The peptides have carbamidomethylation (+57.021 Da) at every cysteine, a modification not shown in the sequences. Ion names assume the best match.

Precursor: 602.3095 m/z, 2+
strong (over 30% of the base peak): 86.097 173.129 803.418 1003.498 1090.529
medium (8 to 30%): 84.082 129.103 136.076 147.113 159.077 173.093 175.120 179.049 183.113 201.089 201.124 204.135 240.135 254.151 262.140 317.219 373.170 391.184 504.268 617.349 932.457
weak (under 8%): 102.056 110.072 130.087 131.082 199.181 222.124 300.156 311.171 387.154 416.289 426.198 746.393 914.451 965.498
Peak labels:
84.082,immonium K-NH3
86.097,immonium L/I
102.056,immonium E
129.103,y1-H2O
130.087,y1-NH3
131.082,int(SA-CO)
147.113,y1
159.077,int(SA)
173.093,int(AE-CO)
173.129,a2
183.113,b2-H2O
201.089,int(AE)
201.124,b2
254.151,b3-H2O
262.140,y2
300.156,int(GEL)
373.170,y3-H2O
387.154,int(AEGE)
391.184,y3
504.268,y4
617.349,y5
746.393,y6
803.418,y7
914.451,y8-H2O
932.457,y8
1003.498,y9
1090.529,y10
Ranking: {"ISAEGELIEDK": "99%"}
Modified residues: none
Chemical formula: C51H86N12O21
Precursor mass error: +1.2 ppm
Cleavages seen: 10 of 10
Protein: TPR repeat-containing protein (SMACR_07281, A0A8S8ZLY3)
Protein's organism: Sordaria macrospora
Neutral mass: 1202.604 Da
Residues the ladder does not order: none

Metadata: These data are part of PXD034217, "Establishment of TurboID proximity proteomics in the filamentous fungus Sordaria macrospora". Organism(s): Sordaria macrospora. Sample details: material: mycelium; medium: Sordaria Westergaard's medium with 50 nM biotin and 40 mg/L arginine; time: 4 days growth; treatment: biotin boost 10 µM, 30 min; extract: biotin affinity purification (Strep-Tactin). Enzyme used for proteolysis: trypsin. Instrument used: Q Exactive HF. These are deconvoluted peaks, so an ion of higher charge, the precursor included, can appear at its 1+ m/z.